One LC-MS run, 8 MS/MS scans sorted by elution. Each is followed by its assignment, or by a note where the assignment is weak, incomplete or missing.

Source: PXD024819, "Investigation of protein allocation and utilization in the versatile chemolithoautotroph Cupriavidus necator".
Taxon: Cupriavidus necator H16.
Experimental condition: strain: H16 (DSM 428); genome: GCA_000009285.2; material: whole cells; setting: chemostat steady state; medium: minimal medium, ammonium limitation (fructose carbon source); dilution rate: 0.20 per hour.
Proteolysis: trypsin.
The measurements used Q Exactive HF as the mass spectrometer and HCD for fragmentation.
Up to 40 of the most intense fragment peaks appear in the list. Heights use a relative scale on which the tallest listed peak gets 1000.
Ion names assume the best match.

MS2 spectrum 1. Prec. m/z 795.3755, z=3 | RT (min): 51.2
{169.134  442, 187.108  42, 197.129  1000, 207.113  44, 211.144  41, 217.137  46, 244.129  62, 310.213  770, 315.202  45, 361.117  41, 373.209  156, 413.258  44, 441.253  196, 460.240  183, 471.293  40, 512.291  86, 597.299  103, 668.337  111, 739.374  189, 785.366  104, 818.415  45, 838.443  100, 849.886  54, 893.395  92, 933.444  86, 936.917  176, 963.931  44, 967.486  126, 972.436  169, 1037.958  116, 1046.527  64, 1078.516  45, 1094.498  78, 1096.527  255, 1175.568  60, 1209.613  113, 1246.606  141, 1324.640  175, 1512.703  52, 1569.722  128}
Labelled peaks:
373.209  y3
187.108  y3 2+
460.240  y4
597.299  y5
668.337  y6
739.374  y7
838.443  y8
967.486  y9
1096.527  y10
1209.613  y11
1324.640  y12
1512.703  y14
1569.722  y15
785.366  y15 2+
849.886  y16 2+
893.395  y17 2+
936.917  y18 2+
972.436  y19 2+
1037.958  y20 2+
1094.498  y21 2+
197.129  b2
310.213  b3
441.253  b4
512.291  b5
1078.516  y10-H2O
963.931  y19-NH3 2+
169.134  a2
413.258  a4
361.117  GGMD internal
Interpretation: (+26)-VALMASSEGGMDIEEVAAHSPEK (strong, 90%)

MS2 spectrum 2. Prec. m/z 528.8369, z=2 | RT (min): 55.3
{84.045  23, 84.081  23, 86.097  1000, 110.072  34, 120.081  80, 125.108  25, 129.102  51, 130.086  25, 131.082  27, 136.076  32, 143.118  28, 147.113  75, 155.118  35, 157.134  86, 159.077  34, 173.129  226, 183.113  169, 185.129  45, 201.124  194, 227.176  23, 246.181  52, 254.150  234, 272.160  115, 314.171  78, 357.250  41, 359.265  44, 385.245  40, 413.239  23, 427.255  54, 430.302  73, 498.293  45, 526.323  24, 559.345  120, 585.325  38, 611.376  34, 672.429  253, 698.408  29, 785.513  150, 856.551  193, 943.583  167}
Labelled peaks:
147.113  y1
246.181  y2
359.265  y3
430.302  y4
559.345  y5
672.429  y6
785.513  y7
856.551  y8
943.583  y9
201.124  b2
272.160  b3
385.245  b4
698.408  b7
129.102  y1-H2O
130.086  y1-NH3
183.113  b2-H2O
254.150  b3-H2O
173.129  a2
357.250  a4
131.082  SA-CO internal
157.134  AL-CO internal
159.077  SA internal
185.129  AL internal
227.176  LL internal
314.171  LEA internal
413.239  EALV internal
427.255  ALLE internal
84.045  E-H2O immonium
84.081  K-NH3 immonium
86.097  L/I immonium
Interpretation: LSALLEALVK (very strong, 99%)

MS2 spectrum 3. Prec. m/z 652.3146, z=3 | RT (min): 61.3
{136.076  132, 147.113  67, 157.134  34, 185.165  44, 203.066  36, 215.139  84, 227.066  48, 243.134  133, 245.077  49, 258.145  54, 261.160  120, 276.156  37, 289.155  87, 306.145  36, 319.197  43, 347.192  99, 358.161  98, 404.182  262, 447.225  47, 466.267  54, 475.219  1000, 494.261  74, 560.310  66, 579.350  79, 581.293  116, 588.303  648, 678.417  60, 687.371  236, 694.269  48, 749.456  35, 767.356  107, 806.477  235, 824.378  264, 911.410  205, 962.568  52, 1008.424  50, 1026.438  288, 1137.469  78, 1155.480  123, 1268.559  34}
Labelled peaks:
147.113  y1
276.156  y2
347.192  y3
494.261  y4
581.293  y5
767.356  y7
824.378  y8
911.410  y9
1026.438  y10
1155.480  y11
1268.559  y12
289.155  b2
404.182  b3
475.219  b4
588.303  b5
687.371  b6
258.145  y2-H2O
1008.424  y10-H2O
1137.469  y11-H2O
261.160  a2
447.225  a4
560.310  a5
203.066  DS internal
215.139  LE-CO internal
227.066  ED-H2O internal
243.134  LE internal
245.077  ED internal
306.145  ASF internal
358.161  LED internal
136.076  Y immonium
Interpretation: (+26)-VYDALVLEDSGDASFAEK (strong, 90%)

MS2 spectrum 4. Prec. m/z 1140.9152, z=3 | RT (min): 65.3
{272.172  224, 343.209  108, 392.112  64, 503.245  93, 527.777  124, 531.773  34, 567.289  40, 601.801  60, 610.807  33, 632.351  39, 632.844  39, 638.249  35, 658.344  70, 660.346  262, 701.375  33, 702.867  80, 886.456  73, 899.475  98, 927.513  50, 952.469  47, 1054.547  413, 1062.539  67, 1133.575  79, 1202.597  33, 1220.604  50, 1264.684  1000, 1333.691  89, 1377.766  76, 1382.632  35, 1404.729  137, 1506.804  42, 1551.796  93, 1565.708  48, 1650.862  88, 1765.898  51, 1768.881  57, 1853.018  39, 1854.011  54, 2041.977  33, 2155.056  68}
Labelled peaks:
272.172  y2
343.209  y3
701.375  y6
886.456  y8
1054.547  y10
527.777  y10 2+
1264.684  y12
632.844  y12 2+
1377.766  y13
1506.804  y14
1768.881  y16
660.346  b5
899.475  b8
1062.539  b9
531.773  b9 2+
1133.575  b10
567.289  b10 2+
1220.604  b11
610.807  b11 2+
1333.691  b12
1404.729  b13
702.867  b13 2+
1551.796  b14
1650.862  b15
1765.898  b16
2041.977  b18
2155.056  b19
1202.597  b11-H2O
601.801  b11-H2O 2+
658.344  b12-H2O 2+
632.351  a5
392.112  DM(ox)E internal
Interpretation: REQFVPAAYASLAFVDM(ox)EIPLPAGQNMLAPR isolated at M+2 (very strong, 99%)

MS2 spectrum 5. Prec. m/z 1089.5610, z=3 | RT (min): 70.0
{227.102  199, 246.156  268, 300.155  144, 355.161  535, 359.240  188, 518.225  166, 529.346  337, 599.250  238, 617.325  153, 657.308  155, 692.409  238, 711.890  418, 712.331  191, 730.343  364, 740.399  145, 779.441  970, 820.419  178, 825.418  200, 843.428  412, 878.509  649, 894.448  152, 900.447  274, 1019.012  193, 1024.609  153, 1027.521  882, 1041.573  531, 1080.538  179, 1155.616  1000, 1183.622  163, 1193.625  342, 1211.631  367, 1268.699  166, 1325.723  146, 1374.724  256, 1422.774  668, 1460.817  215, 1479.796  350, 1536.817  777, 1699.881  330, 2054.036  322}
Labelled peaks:
246.156  y2
359.240  y3
529.346  y5
692.409  y6
779.441  y7
878.509  y8
1041.573  y9
1155.616  y10
1268.699  y11
1325.723  y12
1422.774  y13
711.890  y13 2+
1479.796  y14
740.399  y14 2+
1536.817  y15
1699.881  y16
2054.036  y19
1027.521  y19 2+
730.343  b7
843.428  b8
900.447  b9
1211.631  b12
1019.012  y19-NH3 2+
599.250  b6-H2O
712.331  b7-H2O
825.418  b8-H2O
1080.538  b11-H2O
1193.625  b12-H2O
227.102  PE internal
300.155  GEL internal
355.161  PEQ internal
518.225  PEQY internal
Interpretation: EMGELGLLGPTIPEQYGGPGLNYVSYGLIAR isolated at M+2 (very strong, 99%)

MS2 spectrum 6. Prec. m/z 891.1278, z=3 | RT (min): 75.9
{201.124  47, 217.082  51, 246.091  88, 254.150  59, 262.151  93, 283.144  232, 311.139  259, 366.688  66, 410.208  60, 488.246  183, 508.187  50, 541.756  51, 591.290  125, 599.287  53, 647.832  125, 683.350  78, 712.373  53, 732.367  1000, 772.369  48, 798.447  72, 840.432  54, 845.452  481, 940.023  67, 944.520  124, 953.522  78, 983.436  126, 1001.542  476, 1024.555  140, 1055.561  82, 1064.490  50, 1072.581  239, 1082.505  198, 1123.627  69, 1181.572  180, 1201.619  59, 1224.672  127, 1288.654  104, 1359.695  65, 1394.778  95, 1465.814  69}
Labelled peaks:
732.367  y14 2+
Interpretation: ALALYQAFDVDAGVGDLDATIQFTR isolated at M+1 (weak, 40%)

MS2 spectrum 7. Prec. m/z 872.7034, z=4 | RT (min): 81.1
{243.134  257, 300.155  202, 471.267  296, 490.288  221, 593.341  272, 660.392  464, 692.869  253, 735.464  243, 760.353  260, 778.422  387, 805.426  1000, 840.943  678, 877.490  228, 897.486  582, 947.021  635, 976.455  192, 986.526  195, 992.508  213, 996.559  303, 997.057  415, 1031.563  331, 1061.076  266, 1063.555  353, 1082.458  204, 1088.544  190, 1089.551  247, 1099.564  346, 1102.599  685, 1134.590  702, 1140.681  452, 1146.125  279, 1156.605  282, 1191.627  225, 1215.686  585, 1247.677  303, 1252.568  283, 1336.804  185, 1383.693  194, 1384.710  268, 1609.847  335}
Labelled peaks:
593.341  y5
778.422  y7
877.490  y8
992.508  y9
1063.555  y10
1134.590  y11
1247.677  y12
692.869  y13 2+
1609.847  y15
805.426  y15 2+
840.943  y16 2+
897.486  y17 2+
947.021  y18 2+
996.559  y19 2+
1061.076  y20 2+
1146.125  y22 2+
1082.458  b10
1252.568  b12
243.134  LE internal
300.155  GLE internal
997.057  y19 2+ isotope
Interpretation: MSTFLAAC(cam)EALGLEVVLAPQHLAADVNAFIASR isolated at M+2 (very strong, 99%)

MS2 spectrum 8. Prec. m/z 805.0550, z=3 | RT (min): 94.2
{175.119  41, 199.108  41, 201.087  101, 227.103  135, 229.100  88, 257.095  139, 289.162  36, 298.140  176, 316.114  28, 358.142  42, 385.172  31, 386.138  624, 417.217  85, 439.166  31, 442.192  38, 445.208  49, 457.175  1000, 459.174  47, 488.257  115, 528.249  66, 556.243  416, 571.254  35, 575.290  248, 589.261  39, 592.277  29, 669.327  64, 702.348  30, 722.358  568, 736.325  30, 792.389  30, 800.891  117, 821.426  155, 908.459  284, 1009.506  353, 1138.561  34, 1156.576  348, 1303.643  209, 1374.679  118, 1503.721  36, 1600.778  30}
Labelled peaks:
175.119  y1
289.162  y2
417.217  y3
488.257  y4
575.290  y5
722.358  y6
821.426  y7
908.459  y8
1009.506  y9
1156.576  y10
1303.643  y11
1374.679  y12
1503.721  y13
1600.778  y14
800.891  y14 2+
257.095  b2
386.138  b3
457.175  b4
556.243  b5
669.327  b6
1138.561  y10-H2O
439.166  b4-H2O
229.100  a2
358.142  a3
528.249  a5
199.108  PE-CO internal
201.087  EA internal
227.103  PE internal
298.140  PEA internal
385.172  SPEA internal
445.208  PEAF internal
592.277  PEAFF internal
Interpretation: C(pyrocam)LEAVLGSPEAFFTSVFSAQNR (moderate, 75%)